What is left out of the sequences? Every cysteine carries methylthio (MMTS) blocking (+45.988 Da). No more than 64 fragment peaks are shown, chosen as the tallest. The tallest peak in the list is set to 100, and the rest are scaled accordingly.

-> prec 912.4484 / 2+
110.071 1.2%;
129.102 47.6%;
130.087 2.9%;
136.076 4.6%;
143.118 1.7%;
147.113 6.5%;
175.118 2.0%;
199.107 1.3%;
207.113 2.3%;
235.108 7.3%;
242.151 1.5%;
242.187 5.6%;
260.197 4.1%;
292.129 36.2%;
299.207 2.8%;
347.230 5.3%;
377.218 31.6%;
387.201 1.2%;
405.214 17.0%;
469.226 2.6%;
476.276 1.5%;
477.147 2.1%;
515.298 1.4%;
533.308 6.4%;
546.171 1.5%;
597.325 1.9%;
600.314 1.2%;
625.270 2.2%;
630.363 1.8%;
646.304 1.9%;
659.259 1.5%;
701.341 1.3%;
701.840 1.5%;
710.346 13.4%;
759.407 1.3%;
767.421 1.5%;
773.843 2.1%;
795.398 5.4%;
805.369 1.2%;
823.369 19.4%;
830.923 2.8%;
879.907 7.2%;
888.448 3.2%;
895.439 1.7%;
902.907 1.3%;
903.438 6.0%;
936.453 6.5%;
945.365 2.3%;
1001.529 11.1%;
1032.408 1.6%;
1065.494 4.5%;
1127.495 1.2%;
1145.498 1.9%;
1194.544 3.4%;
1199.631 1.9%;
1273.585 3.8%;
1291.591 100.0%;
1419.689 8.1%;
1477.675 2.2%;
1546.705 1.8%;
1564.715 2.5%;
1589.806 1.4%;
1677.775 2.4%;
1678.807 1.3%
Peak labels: y11 at 1291.591 | y1-H2O at 129.102 | b3 at 292.129 | a4 at 377.218 | y7 at 823.369 | b4 at 405.214 | y12^2 at 710.346 | b9 at 1001.529 | y12 at 1419.689 | b2 at 235.108 | y8 at 936.453 | y1 at 147.113 | b5 at 533.308 | parent-H2O^2 at 903.438 | y2-H2O at 242.187 | y14^2 at 795.398 | y3 at 347.230 | imm(Y) at 136.076 | y9 at 1065.494 | y2 at 260.197 | y11-H2O at 1273.585 | y10 at 1194.544 | b8 at 888.448 | y1-NH3 at 130.087 | int. GLK at 299.207 | y15^2 at 830.923 | b14 at 1564.715 | b15 at 1677.775 | a2 at 207.113 | y5 at 625.270 | b13 at 1477.675 | int. PTCE at 477.147 | b14-H2O^2 at 773.843 | b11 at 1199.631 | y11^2 at 646.304 | b14-H2O at 1546.705 | b6 at 630.363 | int. AGL at 242.151 | y12-NH3^2 at 701.840 | y4 at 476.276 | b5-H2O at 515.298 | y14 at 1589.806 | b7 at 759.407 | y12-H2O^2 at 701.341 | int. PT at 199.107 | b11^2 at 600.314 | y7-H2O at 805.369 | b4-H2O at 387.201
Candidates, best first:
* YAGLKPEELPTCESLK - 0.99
Formula: C80H130N18O26S2; Calculated monoisotopic mass: 1822.8845 Da; Share of listed intensity explained: 93%; From protein: Phosphoglycerate mutase 2 (Pgam2, P16290); Position in protein: 142-157; Taxon: Rattus norvegicus; Measured neutral mass: 1822.882 Da; Residues the ladder does not order: P10-T11

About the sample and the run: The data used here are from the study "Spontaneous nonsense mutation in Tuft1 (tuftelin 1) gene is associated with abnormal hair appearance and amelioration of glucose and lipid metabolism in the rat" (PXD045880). The sample derives from Rattus norvegicus. Liver powder solubilised in 1% SDS, reduced with TCEP, alkylated with MMTS, SP4 cleanup, Lys-C/trypsin digestion, C18 desalting; 50 cm C18 nanoLC, 120 min gradient, Orbitrap Exploris 480 DDA with FAIMS (-40/-60 V). The sample: strain: BXH6 recombinant inbred; material: liver; genotype: Tuft1 nonsense mutant. Peptides were generated by digestion with trypsin. Peptides were fragmented with HCD and the spectra were recorded on Orbitrap Exploris 480.